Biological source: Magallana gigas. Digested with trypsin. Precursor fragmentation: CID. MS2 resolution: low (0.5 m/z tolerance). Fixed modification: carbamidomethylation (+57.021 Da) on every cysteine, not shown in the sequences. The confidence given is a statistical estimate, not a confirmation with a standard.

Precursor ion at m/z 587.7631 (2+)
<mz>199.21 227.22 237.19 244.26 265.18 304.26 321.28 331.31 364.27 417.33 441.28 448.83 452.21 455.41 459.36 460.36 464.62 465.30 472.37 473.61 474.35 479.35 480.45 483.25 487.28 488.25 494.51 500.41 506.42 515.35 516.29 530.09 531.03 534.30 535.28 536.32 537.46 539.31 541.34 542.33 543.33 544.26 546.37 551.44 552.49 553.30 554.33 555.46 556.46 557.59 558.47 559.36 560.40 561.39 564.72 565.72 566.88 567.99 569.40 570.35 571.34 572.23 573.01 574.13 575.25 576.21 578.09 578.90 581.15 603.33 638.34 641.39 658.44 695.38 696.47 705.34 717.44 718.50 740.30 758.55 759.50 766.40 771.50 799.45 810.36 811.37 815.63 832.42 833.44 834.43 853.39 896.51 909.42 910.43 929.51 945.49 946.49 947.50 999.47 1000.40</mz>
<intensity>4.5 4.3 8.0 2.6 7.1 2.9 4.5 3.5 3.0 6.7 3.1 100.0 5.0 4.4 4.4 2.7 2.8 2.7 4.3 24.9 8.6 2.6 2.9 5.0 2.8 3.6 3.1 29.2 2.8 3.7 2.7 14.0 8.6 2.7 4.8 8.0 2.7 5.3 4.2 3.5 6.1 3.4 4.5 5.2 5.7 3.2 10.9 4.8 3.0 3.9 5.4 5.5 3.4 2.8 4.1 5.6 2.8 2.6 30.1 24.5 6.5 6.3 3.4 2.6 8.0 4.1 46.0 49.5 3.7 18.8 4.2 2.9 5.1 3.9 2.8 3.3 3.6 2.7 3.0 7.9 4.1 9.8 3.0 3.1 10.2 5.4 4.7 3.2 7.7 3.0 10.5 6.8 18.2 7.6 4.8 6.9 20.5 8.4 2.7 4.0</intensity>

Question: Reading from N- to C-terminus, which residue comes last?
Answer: Arginine, i.e. R.

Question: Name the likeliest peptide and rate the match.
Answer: SSFSYGEGNAR
Chance of being right: 0.90

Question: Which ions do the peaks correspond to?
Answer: precursor-H2O^2+ = 578.90 | y6 = 603.33 | b5-H2O = 554.33 | y8 = 853.39 | y7 = 766.40 | y4 = 417.33 | b5-H2O 13C = 555.46 | b9 = 929.51 | y5 = 546.37 | b7-H2O = 740.30 | b3-H2O = 304.26

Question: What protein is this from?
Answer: long-chain-fatty-acid--CoA ligase (A0A8W8HY04), residues 128 to 138 (shared; other genes: 4).

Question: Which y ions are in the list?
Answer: y4, y5, y6, y7 and y8.

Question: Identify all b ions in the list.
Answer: b9.

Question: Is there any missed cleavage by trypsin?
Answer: No site was missed.